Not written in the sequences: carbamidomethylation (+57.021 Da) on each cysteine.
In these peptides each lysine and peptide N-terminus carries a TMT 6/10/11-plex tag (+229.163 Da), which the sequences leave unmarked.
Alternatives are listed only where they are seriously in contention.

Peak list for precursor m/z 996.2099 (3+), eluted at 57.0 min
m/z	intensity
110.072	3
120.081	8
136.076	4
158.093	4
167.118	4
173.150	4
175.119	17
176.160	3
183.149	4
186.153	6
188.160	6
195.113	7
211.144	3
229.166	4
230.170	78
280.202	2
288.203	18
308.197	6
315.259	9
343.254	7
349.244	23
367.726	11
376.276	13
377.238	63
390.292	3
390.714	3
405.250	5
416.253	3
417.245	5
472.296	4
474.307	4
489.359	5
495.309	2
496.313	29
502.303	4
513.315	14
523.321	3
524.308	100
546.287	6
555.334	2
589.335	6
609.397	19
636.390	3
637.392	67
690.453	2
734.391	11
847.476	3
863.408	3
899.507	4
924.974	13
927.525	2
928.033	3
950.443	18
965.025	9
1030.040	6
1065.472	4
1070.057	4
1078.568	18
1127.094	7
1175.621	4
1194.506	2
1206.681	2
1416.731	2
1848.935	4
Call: FFLPPPPLPSLKEDSSTEEELR
Confidence in the match: high
PTMs: only the fixed ones
Monoisotopic mass: 2985.6105 Da
Mass error: -0.9 ppm
Share of listed intensity explained: 79%
Stretches of unproven order: P7-L8, P9-K12, S16-E18
Matched peaks:
mz,ion
524.31,b2+
230.17,tag ion
637.39,b3+
377.24,b1+
496.31,a2+
349.24,a1+
609.40,a3+
950.44,y8+
1078.57,y17++
288.20,y2+
175.12,y1+
924.97,y14++
120.08,imm F
195.11,int(PP)
1127.09,y18++
589.34,int(PPPLPS)
308.20,int(LPP)
546.29,y4+
1030.04,y16++
405.25,int(LPPP)
417.25,y3+
899.51,int(PSLKED)
1175.62,y19++
183.15,int(LP-CO)
167.12,int(PP-CO)
158.09,y1-NH3+
502.30,int(PPPPL)
1070.06,y17-NH3++
1848.94,y14+
1065.47,y9+
211.14,int(LP)
863.41,y7+
1194.51,y10+

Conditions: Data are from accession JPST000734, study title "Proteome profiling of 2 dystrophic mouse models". The sample originates from Mus musculus. Experimental condition: strain: C57BL/6 background; material: tibialis anterior muscle; health: mixed: healthy and Duchenne muscular dystrophy models; time: 80 weeks of age; multiplexed genotypes: wild type, mdx, mdx52 (3 mice each); fraction: IEF fraction 38. Digestion was done with trypsin. Data were collected with HCD fragmentation on Q Exactive.